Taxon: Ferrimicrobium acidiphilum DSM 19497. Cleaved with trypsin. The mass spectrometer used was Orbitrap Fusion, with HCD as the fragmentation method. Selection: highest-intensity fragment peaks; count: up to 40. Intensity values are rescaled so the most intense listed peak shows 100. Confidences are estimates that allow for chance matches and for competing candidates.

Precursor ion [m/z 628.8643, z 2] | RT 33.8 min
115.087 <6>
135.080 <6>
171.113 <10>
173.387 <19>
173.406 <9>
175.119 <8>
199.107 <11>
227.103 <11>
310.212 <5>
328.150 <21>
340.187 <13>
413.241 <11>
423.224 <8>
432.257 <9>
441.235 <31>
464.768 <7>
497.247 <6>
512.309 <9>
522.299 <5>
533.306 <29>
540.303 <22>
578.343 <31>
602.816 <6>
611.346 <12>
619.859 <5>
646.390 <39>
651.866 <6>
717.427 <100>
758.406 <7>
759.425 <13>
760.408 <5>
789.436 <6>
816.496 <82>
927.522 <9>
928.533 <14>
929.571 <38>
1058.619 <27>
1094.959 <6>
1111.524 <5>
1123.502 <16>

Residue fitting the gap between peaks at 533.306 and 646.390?
The gap is 113.084, which matches leucine or isoleucine (L/I), residue mass 113.084.

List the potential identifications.
1) TPQ(deam)LVAITGSLR: 99%

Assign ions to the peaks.
175.12 (y(1)); 432.26 (y(4)); 533.31 (y(5)); 646.39 (y(6)); 717.43 (y(7)); 816.50 (y(8)); 929.57 (y(9)); 1058.62 (y(10)); 578.34 (y(11)^2); 199.11 (b(2)); 328.15 (b(3)); 441.24 (b(4)); 540.30 (b(5)); 611.35 (b(6)); 423.22 (b(4)-H2O); 522.30 (b(5)-H2O); 171.11 (a(2)); 413.24 (a(4)); 512.31 (a(5)); 619.86 (p-H2O^2); 227.10 (int. PQ(deam)); 340.19 (int. PQ(deam)L)

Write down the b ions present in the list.
b2, b3, b4, b5 and b6.